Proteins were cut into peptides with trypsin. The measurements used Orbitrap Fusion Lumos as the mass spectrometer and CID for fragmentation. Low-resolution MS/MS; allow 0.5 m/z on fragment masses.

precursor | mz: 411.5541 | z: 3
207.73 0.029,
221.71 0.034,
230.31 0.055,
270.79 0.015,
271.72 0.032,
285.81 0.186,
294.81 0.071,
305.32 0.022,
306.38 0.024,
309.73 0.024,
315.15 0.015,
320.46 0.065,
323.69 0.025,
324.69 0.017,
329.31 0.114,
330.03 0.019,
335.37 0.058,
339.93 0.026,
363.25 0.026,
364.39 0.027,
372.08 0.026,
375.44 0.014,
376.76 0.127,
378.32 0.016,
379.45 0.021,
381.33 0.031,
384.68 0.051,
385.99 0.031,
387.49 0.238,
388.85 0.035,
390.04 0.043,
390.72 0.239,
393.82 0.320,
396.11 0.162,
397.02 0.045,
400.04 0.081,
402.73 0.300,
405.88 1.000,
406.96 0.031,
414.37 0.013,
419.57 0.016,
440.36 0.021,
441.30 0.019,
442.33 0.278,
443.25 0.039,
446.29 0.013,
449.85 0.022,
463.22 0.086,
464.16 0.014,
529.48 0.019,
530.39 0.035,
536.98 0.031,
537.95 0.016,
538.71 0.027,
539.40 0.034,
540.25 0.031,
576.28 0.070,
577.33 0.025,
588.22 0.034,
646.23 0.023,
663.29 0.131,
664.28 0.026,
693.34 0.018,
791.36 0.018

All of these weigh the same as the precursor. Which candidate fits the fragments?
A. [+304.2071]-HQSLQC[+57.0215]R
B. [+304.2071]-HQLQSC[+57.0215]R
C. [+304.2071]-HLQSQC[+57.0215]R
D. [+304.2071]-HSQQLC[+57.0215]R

Option A.

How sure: secure
What each peak is: prec-H2O^3 = 405.88; b1 = 442.33; b2^2 = 285.81; y6^2 = 396.11; y5 = 663.29; b4-H2O^2 = 376.76; b3^2 = 329.31; y3 = 463.22; y4 = 576.28; b1 13C = 443.25; y5 13C = 664.28; y4 13C = 577.33; b5^2 = 449.85; y6 = 791.36; y3 13C = 464.16